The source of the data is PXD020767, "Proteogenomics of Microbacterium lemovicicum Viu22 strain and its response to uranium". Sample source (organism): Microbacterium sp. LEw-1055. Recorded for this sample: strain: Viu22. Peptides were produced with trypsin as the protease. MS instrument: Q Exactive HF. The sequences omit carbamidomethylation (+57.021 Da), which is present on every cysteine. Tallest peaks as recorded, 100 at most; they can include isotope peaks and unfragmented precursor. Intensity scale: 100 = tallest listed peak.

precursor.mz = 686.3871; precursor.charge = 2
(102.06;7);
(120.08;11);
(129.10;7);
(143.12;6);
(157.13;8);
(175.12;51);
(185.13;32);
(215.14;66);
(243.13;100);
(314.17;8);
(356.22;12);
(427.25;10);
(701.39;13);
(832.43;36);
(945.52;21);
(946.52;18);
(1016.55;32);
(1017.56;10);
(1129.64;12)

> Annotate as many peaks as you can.
y1 +R 175.12; y6 701.39; y7 +M 832.43; y8 +L 945.52; y9 +A 1016.55; y10 +I 1129.64; b2 +LE 243.13; b3 +I 356.22; b4 +A 427.25; a2 215.14; IA-CO internal 157.13; IA internal 185.13; imm E 102.06; y8 isotope 946.52

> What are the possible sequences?
LEIALMNLALDR (99%)

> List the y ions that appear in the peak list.
y1, y6, y7, y8, y9 and y10.

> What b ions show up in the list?
b2, b3 and b4.

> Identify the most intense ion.
Peak at m/z 243.13, assigned b2: the first 2 residues (LE), charge 1+.

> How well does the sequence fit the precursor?
Theoretical m/z = 686.3869, thus error = +0.3 ppm.